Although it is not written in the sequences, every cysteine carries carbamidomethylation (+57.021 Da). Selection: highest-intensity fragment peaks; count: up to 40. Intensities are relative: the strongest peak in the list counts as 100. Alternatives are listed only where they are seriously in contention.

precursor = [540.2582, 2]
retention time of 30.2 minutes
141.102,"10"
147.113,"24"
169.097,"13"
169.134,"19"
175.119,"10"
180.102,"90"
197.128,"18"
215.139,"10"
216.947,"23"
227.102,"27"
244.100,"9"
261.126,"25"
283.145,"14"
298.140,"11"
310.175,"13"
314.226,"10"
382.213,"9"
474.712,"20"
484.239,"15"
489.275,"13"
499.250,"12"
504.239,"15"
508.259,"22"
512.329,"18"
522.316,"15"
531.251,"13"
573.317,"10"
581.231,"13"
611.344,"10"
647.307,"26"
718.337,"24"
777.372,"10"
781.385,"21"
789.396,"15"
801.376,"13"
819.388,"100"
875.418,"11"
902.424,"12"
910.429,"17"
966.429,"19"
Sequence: LM[+15.9949]TAYSSYK
Certainty: 99%
Close rivals: none in contention
Formula: C48H74N10O16S | Calculated monoisotopic mass: 1078.5005 Da | Intensity explained: 44% | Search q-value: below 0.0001 | Neutral mass: 1078.502 Da
Labelled peaks:
y7 819.388
y5 647.307
b2 261.126
y1 147.113
y6 718.337
precursor-CH4SO++ 508.259
y8-H2O++ 474.712
y8 966.429
b2-CH4SO 197.128
y4 484.239
y7-H2O 801.376
y2 310.175
precursor-H2O++ 531.251
y8-CH4SO 902.424

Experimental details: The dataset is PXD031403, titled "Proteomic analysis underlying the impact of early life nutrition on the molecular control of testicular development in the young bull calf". Sample: Bos taurus. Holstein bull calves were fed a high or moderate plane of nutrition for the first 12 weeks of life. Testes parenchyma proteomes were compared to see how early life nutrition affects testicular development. The sample: material: testes parenchyma. The protein sample was treated with trypsin for digestion. Precursors were fragmented using HCD; instrument: Q Exactive.